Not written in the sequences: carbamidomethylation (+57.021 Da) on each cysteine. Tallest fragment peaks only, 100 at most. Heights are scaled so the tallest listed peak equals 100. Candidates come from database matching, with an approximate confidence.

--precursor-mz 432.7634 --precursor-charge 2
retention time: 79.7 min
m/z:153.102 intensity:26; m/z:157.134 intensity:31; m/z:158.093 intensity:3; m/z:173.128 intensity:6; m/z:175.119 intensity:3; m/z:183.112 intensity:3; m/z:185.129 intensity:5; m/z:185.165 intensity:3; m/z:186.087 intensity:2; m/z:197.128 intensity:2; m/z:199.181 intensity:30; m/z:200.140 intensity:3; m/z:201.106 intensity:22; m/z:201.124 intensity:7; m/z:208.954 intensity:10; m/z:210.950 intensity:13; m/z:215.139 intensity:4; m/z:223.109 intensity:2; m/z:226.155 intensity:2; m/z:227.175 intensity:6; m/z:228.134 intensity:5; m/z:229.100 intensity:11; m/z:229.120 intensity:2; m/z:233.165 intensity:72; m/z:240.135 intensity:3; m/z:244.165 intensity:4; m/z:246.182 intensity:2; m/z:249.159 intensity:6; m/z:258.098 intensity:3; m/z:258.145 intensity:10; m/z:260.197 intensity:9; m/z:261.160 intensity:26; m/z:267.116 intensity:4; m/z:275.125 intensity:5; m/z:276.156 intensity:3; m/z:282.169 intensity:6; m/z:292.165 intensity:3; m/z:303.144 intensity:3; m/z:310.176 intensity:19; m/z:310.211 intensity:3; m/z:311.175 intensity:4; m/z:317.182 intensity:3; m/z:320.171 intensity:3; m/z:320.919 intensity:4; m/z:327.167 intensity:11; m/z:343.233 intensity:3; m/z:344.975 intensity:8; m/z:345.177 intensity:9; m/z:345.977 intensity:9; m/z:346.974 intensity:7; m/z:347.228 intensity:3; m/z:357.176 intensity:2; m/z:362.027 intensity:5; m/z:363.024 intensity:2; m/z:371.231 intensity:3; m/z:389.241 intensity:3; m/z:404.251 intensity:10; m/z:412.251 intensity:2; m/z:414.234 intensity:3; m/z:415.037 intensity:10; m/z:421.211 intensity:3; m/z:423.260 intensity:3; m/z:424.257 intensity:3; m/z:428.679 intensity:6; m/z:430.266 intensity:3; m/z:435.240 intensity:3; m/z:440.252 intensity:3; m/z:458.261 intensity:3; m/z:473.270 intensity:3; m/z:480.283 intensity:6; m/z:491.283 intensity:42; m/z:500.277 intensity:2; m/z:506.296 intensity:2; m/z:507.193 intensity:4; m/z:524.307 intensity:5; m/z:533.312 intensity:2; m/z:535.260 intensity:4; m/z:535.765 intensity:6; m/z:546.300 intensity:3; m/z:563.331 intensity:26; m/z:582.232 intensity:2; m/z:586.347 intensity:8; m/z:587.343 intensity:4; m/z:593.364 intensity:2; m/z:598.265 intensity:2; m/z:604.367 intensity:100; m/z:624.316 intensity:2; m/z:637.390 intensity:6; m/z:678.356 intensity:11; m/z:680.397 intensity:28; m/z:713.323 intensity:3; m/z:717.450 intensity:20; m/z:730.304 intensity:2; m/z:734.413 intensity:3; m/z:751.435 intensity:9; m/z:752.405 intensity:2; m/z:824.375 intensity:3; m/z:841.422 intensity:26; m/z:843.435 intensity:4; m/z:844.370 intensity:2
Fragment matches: y2 at 260.197, y3 at 347.228, y4 at 404.251, y5 at 491.283, y6 at 604.367, y7 at 717.450, b2 at 261.160, y5-H2O at 473.270, y6-NH3 at 587.343, a2 at 233.165, ISG-H2O internal at 240.135, ISG internal at 258.145, ISGS internal at 345.177, LISG internal at 371.231
Top hit: FLISGSIK, probability 99%
PTMs: none | Chemical formula: C41H69N9O11 | Share of listed intensity explained: 37% | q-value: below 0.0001 | Order not fixed by the main ion series: I7-K8
Looks chimeric with: INLTLYK (2+, m/z 432.76): b2 at 228.134, y2 at 310.176, y3 at 423.260, y4 at 524.307, y5 at 637.390, y6 at 751.435

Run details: Taxonomy: Aquifex aeolicus. Conditions of this sample: strain: VF5; material: cells; medium: SME mineral medium with thiosulfate under H2/CO2; time: late exponential phase; extract: total protein extract (5% SDS), S-Trap digestion. Proteins were digested with trypsin. Acquired on Q Exactive with HCD.